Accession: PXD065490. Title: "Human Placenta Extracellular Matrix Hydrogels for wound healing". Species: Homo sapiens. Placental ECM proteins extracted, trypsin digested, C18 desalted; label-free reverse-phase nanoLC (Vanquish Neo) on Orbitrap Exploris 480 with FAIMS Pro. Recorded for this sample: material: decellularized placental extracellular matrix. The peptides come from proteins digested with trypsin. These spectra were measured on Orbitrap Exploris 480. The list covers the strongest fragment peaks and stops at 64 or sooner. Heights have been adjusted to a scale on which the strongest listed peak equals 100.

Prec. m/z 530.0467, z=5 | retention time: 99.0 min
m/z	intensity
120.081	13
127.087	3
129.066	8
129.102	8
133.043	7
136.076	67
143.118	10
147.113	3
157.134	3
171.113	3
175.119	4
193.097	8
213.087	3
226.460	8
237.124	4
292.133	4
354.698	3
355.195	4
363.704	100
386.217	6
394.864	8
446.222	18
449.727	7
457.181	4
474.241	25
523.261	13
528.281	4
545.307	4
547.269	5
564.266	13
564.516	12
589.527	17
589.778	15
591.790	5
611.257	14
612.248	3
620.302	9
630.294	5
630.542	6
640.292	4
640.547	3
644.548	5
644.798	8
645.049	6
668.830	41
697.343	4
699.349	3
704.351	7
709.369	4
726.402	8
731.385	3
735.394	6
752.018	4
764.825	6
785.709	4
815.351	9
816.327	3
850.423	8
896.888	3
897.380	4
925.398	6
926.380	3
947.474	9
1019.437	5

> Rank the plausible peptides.
AGYTGLRC[Carbamidomethyl]EAC[Carbamidomethyl]APGHFGDPSRPGGR
Confidence: confident, 99%

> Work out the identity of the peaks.
175.12 -> y1, 386.22 -> y4, 726.40 -> y7, 363.70 -> y7++, 449.73 -> y9++, 523.26 -> y10++, 591.79 -> y11++, 394.86 -> y11+++, 620.30 -> y12++, 668.83 -> y13++, 446.22 -> y13+++, 704.35 -> y14++, 752.02 -> y21+++, 785.71 -> y22+++, 129.07 -> b2, 292.13 -> b3, 709.37 -> y7-NH3, 354.70 -> y7-H2O++, 355.20 -> y7-NH3++, 611.26 -> b11-H2O++, 143.12 -> int GL-CO, 171.11 -> int GL, 213.09 -> int DP, 457.18 -> int HFGD, 120.08 -> Imm-F, 133.04 -> Imm-C(cam), 136.08 -> Imm-Y

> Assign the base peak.
At m/z 363.704 the ion is y7++, which denotes the last 7 residues (PSRPGGR), charge 2+.

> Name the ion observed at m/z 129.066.
The signal at m/z 129.066 corresponds to b2, namely the first 2 residues (AG), charge 1+.

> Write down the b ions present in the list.
b2 and b3.